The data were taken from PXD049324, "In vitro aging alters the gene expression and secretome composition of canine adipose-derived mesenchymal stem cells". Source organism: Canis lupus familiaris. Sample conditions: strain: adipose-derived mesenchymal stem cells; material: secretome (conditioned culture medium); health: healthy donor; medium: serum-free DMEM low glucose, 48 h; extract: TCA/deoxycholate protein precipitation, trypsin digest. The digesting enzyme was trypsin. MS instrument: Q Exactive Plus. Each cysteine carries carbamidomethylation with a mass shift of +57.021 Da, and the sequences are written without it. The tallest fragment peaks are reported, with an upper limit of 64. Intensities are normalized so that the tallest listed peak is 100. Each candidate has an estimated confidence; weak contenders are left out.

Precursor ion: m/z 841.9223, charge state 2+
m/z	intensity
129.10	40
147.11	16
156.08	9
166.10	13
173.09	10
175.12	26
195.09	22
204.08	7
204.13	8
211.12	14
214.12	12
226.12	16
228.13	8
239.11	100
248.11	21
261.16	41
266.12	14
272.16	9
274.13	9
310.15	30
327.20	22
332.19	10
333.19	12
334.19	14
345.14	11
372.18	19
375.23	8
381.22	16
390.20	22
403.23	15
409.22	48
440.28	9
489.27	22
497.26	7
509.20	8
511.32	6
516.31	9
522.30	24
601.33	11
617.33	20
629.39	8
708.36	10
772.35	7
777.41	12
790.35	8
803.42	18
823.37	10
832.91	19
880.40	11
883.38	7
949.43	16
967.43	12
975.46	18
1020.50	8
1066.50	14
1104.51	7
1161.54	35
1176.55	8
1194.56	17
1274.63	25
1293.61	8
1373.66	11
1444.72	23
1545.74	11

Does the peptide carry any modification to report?
The answer is no.

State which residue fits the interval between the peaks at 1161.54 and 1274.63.
The spacing comes out at 113.09. That corresponds to leucine or isoleucine (L/I), residue mass 113.08.

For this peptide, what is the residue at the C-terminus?
It is lysine (K).

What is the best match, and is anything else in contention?
  HTAVLGEGDSVQVENK, secure

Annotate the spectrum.
b2 (239.11), b4 (409.22), y2 (261.16), y1-H2O (129.10), y11 (1161.54), b3 (310.15), y12 (1274.63), b5 (522.30), y14 (1444.72), y3 (390.20), int. VQV (327.20), y4 (489.27), y5 (617.33), prec-H2O++ (832.91), y3-H2O (372.18), y7 (803.42), y9 (975.46), b12 (1194.56), a4 (381.22), b10-H2O (949.43), y1 (147.11), a2 (211.12), b11 (1066.50), b10 (967.43), b9 (880.40), y13 (1373.66), b7 (708.36), int. TA (173.09), int. TAV (272.16), int. VQ (228.13), b12-H2O (1176.55), y10 (1104.51)